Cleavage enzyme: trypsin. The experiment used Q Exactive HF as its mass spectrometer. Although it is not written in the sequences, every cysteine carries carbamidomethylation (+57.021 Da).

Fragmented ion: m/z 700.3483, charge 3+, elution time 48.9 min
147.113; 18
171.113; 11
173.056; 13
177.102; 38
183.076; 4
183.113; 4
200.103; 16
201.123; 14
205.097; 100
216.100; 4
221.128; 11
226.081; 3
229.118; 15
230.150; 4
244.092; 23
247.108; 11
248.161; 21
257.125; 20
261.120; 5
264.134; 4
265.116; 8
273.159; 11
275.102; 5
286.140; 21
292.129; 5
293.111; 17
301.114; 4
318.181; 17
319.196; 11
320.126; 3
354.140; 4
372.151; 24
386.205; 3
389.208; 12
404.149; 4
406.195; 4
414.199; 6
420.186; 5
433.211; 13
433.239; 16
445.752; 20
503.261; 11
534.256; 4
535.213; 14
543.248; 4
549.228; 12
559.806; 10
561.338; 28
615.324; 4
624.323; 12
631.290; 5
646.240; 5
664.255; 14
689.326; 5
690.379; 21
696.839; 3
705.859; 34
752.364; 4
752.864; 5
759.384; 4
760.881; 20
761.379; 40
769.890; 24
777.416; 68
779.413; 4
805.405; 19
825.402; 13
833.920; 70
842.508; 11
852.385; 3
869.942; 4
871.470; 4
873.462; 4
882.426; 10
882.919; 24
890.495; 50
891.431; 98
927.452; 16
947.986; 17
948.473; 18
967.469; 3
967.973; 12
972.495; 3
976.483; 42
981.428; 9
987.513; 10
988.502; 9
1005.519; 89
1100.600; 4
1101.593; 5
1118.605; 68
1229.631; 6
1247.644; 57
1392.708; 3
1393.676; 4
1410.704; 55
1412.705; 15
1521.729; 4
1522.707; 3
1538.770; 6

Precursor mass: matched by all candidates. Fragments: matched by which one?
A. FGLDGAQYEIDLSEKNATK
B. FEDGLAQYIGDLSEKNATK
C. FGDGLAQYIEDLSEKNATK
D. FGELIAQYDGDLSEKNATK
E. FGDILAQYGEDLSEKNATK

FGLDGAQYEIDLSEKNATK, choice A.

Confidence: confident
Labelled peaks: b_2 at 205.097 | y_16²⁺ at 891.431 | y_9 at 1005.519 | y_15²⁺ at 833.920 | y_7 at 777.416 | y_10 at 1118.605 | y_11 at 1247.644 | y_12 at 1410.704 | y_8 at 890.495 | y_18²⁺ at 976.483 | y_13-NH3²⁺ at 761.379 | a_2 at 177.102 | y_12²⁺ at 705.859 | y_5 at 561.338 | internal DGAQ at 372.151 | y_13²⁺ at 769.890 | y_16-NH3²⁺ at 882.919 | internal DGA at 244.092 | y_6 at 690.379 | y_2 at 248.161 | internal GLD at 286.140 | internal GAQ at 257.125 | y_13-H2O²⁺ at 760.881 | y_8²⁺ at 445.752 | y_14²⁺ at 805.405 | y_1 at 147.113 | b_3 at 318.181 | internal YE at 293.111 | internal AQ at 200.103 | y_4 at 433.239 | internal LD at 229.118 | internal LS at 201.123 | internal DG at 173.056 | b_4 at 433.211 | y_11²⁺ at 624.323 | y_7²⁺ at 389.208 | internal GL at 171.113 | y_9²⁺ at 503.261 | y_3 at 319.196 | y_10²⁺ at 559.806 | y_9-H2O at 987.513 | b_9 at 981.428 | y_9-NH3 at 988.502 | internal YE-CO at 265.116 | y_11-H2O at 1229.631 | y_13 at 1538.770 | internal YE-H2O at 275.102 | internal QY at 292.129 | b_7 at 689.326 | internal GAQY at 420.186 | internal YEI at 406.195 | y_2-H2O at 230.150 | y_13-NH3 at 1521.729 | b_6-H2O at 543.248 | y_12-NH3 at 1393.676 | internal LS-H2O at 183.113 | internal QY-CO at 264.134 | internal QYEI at 534.256 | y_8-NH3 at 873.462 | y_11-H2O²⁺ at 615.324 | y_10-H2O at 1100.600 | y_12-H2O at 1392.708 | b_8 at 852.385 | y_18-H2O²⁺ at 967.469